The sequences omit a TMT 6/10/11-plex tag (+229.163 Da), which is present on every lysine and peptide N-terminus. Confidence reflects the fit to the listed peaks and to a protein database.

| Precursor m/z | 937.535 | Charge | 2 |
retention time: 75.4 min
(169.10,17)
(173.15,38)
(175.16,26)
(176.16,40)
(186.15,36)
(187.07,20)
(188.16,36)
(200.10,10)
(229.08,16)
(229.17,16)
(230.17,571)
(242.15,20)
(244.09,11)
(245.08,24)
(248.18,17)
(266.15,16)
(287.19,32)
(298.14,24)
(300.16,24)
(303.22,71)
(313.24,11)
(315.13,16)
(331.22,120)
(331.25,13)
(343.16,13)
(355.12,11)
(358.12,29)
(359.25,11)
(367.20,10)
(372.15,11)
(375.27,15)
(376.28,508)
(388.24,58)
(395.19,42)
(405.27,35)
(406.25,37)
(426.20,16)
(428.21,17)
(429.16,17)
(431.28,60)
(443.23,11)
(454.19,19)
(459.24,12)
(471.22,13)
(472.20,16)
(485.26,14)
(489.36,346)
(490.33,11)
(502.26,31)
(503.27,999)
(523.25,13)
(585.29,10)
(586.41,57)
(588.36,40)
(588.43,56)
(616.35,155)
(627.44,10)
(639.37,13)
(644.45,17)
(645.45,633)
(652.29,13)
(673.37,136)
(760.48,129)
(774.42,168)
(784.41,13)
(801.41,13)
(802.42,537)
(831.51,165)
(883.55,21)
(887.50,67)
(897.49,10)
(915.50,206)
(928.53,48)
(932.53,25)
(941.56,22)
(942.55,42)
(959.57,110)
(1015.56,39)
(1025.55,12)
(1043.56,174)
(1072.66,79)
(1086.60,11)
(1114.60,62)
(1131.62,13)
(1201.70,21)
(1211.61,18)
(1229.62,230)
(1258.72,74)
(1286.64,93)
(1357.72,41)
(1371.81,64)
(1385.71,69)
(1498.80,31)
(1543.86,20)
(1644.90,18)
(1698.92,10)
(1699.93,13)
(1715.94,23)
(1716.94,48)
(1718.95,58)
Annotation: 187.07 GE internal, 200.10 QA internal, 230.17 cleaved tag, 242.15 IQ internal, 244.09 ADG internal, 300.16 IGE internal, 303.22 a1, 315.13 QAD internal, 331.22 b1, 343.16 GDIG internal, 359.25 y1-17, 372.15 QADG internal, 376.28 y1, 388.24 b2, 428.21 GEIQ internal, 485.26 b3-18, 489.36 y2, 503.27 b3, 588.36 a4, 588.43 y3, 616.35 b4, 627.44 y4-18, 645.45 y4, 673.37 b5, 760.48 y5, 774.42 a6, 784.41 b6-18, 802.42 b6, 831.51 y6, 887.50 a7, 897.49 b7-18, 915.50 b7, 928.53 precursor-18^2+, 941.56 y7-18, 942.55 y7-17, 959.57 y7, 1015.56 a8, 1025.55 b8-18, 1043.56 b8, 1072.66 y8, 1086.60 a9, 1114.60 b9, 1201.70 y9, 1211.61 b10-18, 1229.62 b10, 1258.72 y10, 1286.64 b11, 1357.72 a12, 1371.81 y11, 1385.71 b12, 1498.80 b13, 1543.86 y13
Likeliest peptide: TGDIGEIQADGVLK
Probability correct: 99%
PTMs: only the fixed ones | Calculated monoisotopic mass: 1873.0562 Da | Order not fixed by the main ion series: none

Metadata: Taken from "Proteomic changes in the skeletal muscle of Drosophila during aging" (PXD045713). This sample is of Drosophila melanogaster origin. Recorded for this sample: run type: fraction series; strain: w1118; material: thorax (skeletal muscle), male; mixed conditions: age 1 week and 8 weeks; fraction: 10. Proteins were digested with trypsin. Note that the data were acquired on Orbitrap Fusion with HCD fragmentation.